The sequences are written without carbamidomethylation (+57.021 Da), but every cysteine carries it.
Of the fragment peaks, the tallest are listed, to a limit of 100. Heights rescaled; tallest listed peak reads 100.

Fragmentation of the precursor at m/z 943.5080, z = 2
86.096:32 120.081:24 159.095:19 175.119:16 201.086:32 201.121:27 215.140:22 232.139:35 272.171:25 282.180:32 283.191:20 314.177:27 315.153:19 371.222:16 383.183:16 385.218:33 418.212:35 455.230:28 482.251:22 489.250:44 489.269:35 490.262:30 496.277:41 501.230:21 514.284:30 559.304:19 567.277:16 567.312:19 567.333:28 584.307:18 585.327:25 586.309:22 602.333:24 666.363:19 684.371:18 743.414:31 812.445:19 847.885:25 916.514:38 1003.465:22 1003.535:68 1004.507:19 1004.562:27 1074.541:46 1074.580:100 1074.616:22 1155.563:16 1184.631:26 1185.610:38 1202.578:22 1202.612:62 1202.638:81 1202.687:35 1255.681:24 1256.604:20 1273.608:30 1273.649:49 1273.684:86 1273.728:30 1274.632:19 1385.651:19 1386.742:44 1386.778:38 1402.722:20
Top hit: VSIAELAQASNSLIAWGR
Posterior probability: 99%
Modified residues: none
Calculated monoisotopic mass: 1885.0058 Da
Precursor error: -2.3 ppm
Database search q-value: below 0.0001
Protein: DDRGK domain-containing protein 1 (DDRGK1, Q96HY6)
Location: 289-306
Observed mass: 1885.001 Da
Ions assigned: 86.096 Imm-L/I, 175.119 y1, 232.139 y2, 282.180 b3-18, 371.222 b4, 418.212 y3, 482.251 b5-18, 489.250 y4, 602.333 y5, 812.445 b8, 916.514 y8, 1003.535 y9, 1074.580 y10, 1184.631 y11-18, 1185.610 y11-17, 1202.638 y11, 1273.649 y12, 1386.742 y13

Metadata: The sample analysed here came from Homo sapiens. Sample details: material: induced pluripotent stem cells; strain: 32R1-P32. Digest: trypsin. Spectrometer: TripleTOF 5600.